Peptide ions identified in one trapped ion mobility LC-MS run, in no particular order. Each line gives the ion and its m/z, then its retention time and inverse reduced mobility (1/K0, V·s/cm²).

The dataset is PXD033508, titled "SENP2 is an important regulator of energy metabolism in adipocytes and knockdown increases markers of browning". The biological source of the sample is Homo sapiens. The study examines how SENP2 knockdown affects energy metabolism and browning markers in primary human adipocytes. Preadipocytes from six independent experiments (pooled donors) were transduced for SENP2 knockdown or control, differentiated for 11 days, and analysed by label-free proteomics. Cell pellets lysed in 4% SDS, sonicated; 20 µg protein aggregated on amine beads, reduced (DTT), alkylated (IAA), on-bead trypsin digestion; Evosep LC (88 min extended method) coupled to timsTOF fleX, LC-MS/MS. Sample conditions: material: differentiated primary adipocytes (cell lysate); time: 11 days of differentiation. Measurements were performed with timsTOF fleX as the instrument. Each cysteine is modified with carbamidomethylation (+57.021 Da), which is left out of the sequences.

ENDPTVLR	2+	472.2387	6.7	0.804
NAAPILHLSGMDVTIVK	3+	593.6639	49.2	0.859
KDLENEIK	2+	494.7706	6.0	0.832
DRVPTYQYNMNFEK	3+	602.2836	29.0	0.825
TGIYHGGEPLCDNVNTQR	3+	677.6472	16.2	0.837
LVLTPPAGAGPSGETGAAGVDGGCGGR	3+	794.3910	29.2	1.012
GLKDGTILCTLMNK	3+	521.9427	46.4	0.737
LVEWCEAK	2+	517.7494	19.5	0.824
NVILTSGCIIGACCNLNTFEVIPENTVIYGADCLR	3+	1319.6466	78.7	1.213
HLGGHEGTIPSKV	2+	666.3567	6.4	0.949
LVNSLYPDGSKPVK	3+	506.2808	14.9	0.802
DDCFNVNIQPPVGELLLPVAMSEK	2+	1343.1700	79.3	1.335
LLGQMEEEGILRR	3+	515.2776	32.7	0.790
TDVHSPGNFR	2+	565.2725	6.0	0.860
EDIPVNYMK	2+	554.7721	24.2	0.872
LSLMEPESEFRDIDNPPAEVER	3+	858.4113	48.4	0.929
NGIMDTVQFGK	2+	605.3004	36.0	0.873
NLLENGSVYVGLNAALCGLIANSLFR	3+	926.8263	80.9	1.159
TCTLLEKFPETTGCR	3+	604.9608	31.3	0.831
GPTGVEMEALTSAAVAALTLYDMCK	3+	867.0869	80.8	1.103
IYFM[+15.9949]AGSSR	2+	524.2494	14.3	0.860
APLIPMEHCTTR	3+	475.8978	16.8	0.781
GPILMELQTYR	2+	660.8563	49.5	0.939
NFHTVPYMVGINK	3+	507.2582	32.2	0.767
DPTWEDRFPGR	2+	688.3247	27.9	0.929
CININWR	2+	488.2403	30.9	0.807
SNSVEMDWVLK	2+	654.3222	47.0	0.903
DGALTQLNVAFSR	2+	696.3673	46.2	0.945
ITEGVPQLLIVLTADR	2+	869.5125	79.5	1.084
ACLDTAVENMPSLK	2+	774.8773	37.5	1.005
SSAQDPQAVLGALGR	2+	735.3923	39.9	0.976
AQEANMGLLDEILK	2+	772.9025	68.5	1.001
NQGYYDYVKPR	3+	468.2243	14.5	0.779
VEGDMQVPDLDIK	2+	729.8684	40.1	0.974
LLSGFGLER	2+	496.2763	37.5	0.820
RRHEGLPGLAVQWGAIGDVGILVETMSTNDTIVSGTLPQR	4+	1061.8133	79.3	0.983
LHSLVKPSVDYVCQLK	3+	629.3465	27.8	0.852
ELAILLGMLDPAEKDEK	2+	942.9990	71.5	1.226
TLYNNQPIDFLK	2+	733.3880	48.7	1.001
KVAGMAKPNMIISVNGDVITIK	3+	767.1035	44.7	0.924
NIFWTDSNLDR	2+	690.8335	45.2	0.946
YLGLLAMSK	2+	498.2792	44.6	0.827
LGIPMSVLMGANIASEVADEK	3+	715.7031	78.8	0.947
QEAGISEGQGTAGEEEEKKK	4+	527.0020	4.9	0.793
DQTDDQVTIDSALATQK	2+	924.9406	30.5	1.069
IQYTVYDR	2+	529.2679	15.6	0.855
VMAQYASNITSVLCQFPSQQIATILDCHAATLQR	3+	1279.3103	79.2	1.153
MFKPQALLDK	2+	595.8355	30.3	0.893
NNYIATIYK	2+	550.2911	27.2	0.868
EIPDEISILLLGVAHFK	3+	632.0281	79.9	0.918
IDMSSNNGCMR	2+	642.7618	7.1	0.877
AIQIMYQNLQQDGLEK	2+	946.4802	43.1	1.109
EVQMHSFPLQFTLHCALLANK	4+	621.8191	58.0	0.898
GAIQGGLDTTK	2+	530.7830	6.5	0.843
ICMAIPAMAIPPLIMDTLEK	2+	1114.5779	80.5	1.233
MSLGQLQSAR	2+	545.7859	23.4	0.863
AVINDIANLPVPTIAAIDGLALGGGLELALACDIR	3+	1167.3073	81.2	1.134
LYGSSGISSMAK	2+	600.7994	18.1	0.885
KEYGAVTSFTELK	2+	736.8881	28.2	0.983
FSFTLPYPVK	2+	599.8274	58.6	0.889
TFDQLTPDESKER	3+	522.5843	12.3	0.799